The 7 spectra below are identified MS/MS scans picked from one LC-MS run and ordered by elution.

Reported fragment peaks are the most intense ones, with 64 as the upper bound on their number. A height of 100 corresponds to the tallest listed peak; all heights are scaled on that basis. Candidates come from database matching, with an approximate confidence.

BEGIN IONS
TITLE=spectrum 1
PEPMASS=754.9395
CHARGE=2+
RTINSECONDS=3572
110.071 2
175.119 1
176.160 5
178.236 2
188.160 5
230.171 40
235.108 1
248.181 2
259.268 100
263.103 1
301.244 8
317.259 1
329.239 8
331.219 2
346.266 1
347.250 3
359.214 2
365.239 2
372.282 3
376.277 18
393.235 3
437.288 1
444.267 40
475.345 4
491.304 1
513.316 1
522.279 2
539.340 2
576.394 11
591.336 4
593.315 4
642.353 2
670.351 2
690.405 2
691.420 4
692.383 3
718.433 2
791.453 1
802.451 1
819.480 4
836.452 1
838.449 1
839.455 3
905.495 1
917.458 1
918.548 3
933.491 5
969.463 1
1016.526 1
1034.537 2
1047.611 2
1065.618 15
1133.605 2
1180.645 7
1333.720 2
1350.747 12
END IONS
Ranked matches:
1) [+229.1629]-EYAVVNLDK[+229.1629] (confidence 0.90)
Peak assignments: [(230.171, "tag ion"), (331.219, "a1"), (359.214, "b1"), (376.277, "y1"), (491.304, "y2"), (522.279, "b2"), (593.315, "b3"), (692.383, "b4"), (718.433, "y4"), (791.453, "b5"), (905.495, "b6"), (1133.605, "b8")]

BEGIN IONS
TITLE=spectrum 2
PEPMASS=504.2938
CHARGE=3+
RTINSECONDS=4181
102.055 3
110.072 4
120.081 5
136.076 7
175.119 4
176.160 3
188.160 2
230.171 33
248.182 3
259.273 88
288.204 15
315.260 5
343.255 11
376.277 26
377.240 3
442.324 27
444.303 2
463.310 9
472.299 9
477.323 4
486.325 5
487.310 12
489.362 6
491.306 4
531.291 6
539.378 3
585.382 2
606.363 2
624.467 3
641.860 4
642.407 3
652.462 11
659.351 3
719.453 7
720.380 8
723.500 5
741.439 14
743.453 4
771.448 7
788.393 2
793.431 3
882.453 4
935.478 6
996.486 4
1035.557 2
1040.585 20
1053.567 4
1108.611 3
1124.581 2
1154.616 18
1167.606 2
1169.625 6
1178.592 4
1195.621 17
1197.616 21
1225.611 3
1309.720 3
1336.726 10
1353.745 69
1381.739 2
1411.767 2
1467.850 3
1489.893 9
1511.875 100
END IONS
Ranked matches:
1) [+229.1629]-LVPLAEQGADLR (confidence 0.90)
Peak assignments: [(102.055, "imm. E"), (175.119, "y1"), (230.171, "tag ion"), (288.204, "y2"), (315.260, "a1"), (343.255, "b1"), (442.324, "b2"), (531.291, "y5"), (539.378, "b3"), (624.467, "a4"), (652.462, "b4"), (659.351, "y6"), (723.500, "b5"), (788.393, "y7")]

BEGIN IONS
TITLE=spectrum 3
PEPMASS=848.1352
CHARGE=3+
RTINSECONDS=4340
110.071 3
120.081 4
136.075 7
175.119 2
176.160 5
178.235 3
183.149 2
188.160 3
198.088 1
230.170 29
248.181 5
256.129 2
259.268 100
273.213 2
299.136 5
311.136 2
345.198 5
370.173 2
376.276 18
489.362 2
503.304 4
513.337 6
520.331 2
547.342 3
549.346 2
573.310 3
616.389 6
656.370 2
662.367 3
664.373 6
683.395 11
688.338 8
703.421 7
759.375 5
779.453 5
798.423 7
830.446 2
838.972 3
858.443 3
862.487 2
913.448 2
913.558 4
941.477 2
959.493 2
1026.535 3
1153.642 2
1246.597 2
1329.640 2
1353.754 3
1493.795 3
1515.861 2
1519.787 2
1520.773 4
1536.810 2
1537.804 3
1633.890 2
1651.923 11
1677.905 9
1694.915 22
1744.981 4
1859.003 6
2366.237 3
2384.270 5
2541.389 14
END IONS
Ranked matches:
1) [+229.1629]-DLDDAVTVTK[+229.1629]LDDGSYK[+229.1629] (confidence 0.99)
Peak assignments: [(136.075, "imm. Y"), (230.170, "tag ion"), (345.198, "b1"), (376.276, "y1"), (573.310, "b3"), (683.395, "y4"), (688.338, "b4"), (759.375, "b5"), (798.423, "y5"), (830.446, "a6"), (858.443, "b6"), (913.448, "y6"), (941.477, "b7-H2O"), (959.493, "b7"), (1026.535, "y7"), (1744.981, "b12")]

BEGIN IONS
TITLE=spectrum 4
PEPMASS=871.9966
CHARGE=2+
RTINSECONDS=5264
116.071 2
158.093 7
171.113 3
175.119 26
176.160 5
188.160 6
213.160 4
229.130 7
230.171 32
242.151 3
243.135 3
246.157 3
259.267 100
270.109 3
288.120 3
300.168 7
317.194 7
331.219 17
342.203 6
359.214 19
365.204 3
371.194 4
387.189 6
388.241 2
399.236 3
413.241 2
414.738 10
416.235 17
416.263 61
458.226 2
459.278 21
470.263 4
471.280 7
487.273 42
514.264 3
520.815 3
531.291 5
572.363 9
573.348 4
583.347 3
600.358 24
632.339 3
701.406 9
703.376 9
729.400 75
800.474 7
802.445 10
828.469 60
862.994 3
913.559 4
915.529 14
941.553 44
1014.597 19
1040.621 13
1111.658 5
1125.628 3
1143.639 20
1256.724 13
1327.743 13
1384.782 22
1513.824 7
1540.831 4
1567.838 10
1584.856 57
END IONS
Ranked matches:
1) [+229.1629]-EGAIEVLVATDVAAR (confidence 0.99)
Peak assignments: [(158.093, "y1-NH3"), (171.113, "int VA"), (175.119, "y1"), (213.160, "int VL"), (229.130, "y2-NH3"), (230.171, "tag ion"), (242.151, "int GAI"), (243.135, "int IE"), (246.157, "y2"), (270.109, "int ATD-H2O"), (288.120, "int ATD"), (300.168, "y3-NH3"), (317.194, "y3"), (331.219, "a1"), (342.203, "int IEV"), (359.214, "b1"), (371.194, "int GAIE"), (387.189, "int VATD"), (388.241, "a2"), (399.236, "y4-NH3"), (413.241, "int AIEV"), (416.235, "b2"), (416.263, "y4"), (459.278, "a3"), (487.273, "b3"), (514.264, "y5-NH3"), (531.291, "y5"), (572.363, "a4"), (600.358, "b4"), (632.339, "y6"), (701.406, "a5"), (703.376, "y7"), (729.400, "b5"), (800.474, "a6"), (802.445, "y8"), (828.469, "b6"), (862.994, "prec-H2O 2+"), (913.559, "a7"), (915.529, "y9"), (941.553, "b7"), (1014.597, "y10"), (1040.621, "b8"), (1111.658, "b9"), (1125.628, "y11-H2O"), (1143.639, "y11"), (1256.724, "y12"), (1327.743, "b11"), (1384.782, "y14")]

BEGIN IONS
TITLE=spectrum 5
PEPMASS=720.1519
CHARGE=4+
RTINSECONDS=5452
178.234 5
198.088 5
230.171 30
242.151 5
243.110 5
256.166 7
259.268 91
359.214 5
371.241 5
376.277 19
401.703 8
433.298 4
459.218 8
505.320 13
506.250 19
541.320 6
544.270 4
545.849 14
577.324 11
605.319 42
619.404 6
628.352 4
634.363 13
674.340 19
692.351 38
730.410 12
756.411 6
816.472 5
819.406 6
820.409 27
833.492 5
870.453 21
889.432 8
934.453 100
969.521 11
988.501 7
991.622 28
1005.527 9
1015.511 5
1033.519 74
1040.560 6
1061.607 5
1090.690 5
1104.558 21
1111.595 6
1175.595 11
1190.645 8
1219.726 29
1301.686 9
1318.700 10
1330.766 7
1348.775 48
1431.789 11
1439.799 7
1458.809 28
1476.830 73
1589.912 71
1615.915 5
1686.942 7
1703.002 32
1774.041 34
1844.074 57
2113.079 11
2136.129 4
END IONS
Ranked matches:
1) [+229.1629]-EM[+15.9949]VSQNVAALIQEEVK[+229.1629]EEK[+229.1629] (confidence 0.99)
Peak assignments: [(230.171, "tag ion"), (242.151, "int IQ"), (243.110, "int QN"), (256.166, "int AAL"), (359.214, "b1"), (376.277, "y1"), (505.320, "y2"), (506.250, "b2"), (541.320, "b3-CH4SO"), (545.849, "y5 2+"), (577.324, "a3"), (605.319, "b3"), (628.352, "b4-CH4SO"), (634.363, "y3"), (674.340, "b4-H2O"), (692.351, "b4"), (730.410, "y8-NH3 2+"), (756.411, "b5-CH4SO"), (820.409, "b5"), (870.453, "b6-CH4SO"), (934.453, "b6"), (969.521, "b7-CH4SO"), (991.622, "y4"), (1005.527, "a7"), (1015.511, "b7-H2O"), (1033.519, "b7"), (1040.560, "b8-CH4SO"), (1090.690, "y5"), (1104.558, "b8"), (1111.595, "b9-CH4SO"), (1175.595, "b9"), (1219.726, "y6"), (1330.766, "y7-H2O"), (1348.775, "y7"), (1476.830, "y8"), (1589.912, "y9"), (1703.002, "y10"), (1774.041, "y11")]

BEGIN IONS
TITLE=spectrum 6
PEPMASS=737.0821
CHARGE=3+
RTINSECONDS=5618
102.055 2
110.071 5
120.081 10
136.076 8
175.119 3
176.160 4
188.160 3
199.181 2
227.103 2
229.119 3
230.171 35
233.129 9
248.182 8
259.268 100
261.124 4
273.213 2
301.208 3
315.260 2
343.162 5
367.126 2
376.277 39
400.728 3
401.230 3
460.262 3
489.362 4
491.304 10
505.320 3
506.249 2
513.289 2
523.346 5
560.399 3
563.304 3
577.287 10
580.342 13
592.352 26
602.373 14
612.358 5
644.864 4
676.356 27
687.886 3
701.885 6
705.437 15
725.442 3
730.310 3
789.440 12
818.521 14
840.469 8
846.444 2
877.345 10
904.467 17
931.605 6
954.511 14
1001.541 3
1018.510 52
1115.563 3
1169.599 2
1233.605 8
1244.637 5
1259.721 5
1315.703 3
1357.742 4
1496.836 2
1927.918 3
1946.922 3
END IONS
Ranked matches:
1) [+229.1629]-M[+15.9949]EAVLDNPYILITDK[+229.1629] (confidence 0.90)
Peak assignments: [(102.055, "imm. E"), (136.076, "imm. Y"), (229.119, "int LD"), (230.171, "tag ion"), (233.129, "int PY-CO"), (261.124, "int PY"), (343.162, "int LDN"), (376.277, "y1"), (491.304, "y2"), (506.249, "b2"), (513.289, "b3-CH4SO"), (577.287, "b3"), (592.352, "y3"), (612.358, "b4-CH4SO"), (676.356, "b4"), (705.437, "y4"), (725.442, "b5-CH4SO"), (789.440, "b5"), (818.521, "y5"), (840.469, "b6-CH4SO"), (904.467, "b6"), (931.605, "y6"), (954.511, "b7-CH4SO"), (1018.510, "b7"), (1115.563, "b8")]

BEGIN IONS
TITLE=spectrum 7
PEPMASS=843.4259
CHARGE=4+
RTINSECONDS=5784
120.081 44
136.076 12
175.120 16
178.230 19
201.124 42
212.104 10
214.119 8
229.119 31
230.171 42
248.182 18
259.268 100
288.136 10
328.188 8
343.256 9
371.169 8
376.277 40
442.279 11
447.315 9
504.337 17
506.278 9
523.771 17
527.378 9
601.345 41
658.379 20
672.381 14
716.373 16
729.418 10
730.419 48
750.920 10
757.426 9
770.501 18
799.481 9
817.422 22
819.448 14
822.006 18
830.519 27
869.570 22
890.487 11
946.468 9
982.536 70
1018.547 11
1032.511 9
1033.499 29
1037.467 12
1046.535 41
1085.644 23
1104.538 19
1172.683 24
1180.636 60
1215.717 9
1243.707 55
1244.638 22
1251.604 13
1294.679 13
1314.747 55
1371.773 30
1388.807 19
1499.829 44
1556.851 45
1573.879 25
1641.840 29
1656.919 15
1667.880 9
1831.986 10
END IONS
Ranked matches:
1) [+229.1629]-K[+229.1629]QNQQSAAGQGQFGTEFASETDAQQVR selected as M+1 (confidence 0.90)
Peak assignments: [(120.081, "imm. F"), (175.120, "y1"), (230.171, "tag ion"), (371.169, "int QNQ"), (601.345, "y5"), (716.373, "y6"), (817.422, "y7"), (946.468, "y8"), (1033.499, "y9"), (1085.644, "b5"), (1104.538, "y10"), (1172.683, "b6"), (1243.707, "b7"), (1251.604, "y11"), (1314.747, "b8"), (1371.773, "b9"), (1499.829, "b10"), (1556.851, "b11"), (1667.880, "b12-NH3"), (1831.986, "b13")]
Likely interfering peptide: [+229.1629]-ELEAFAQFGSDLDQATQAK[+229.1629], charge 3, m/z 843.11; its peaks: y1 376.277, y2 447.315, b4 672.381, b5 819.448, b6 890.487, b7 1018.547

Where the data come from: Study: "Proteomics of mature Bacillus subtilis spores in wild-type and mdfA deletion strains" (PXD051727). Sample from Bacillus subtilis PY79. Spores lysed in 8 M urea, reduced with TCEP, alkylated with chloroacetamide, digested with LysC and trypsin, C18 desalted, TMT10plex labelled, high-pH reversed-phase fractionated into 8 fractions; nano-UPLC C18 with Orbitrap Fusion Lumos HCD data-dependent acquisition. The sample: strain: PY79; material: mature spores; extract: high pH reversed-phase peptide fraction; fraction: 3. Proteins were proteolysed with trypsin.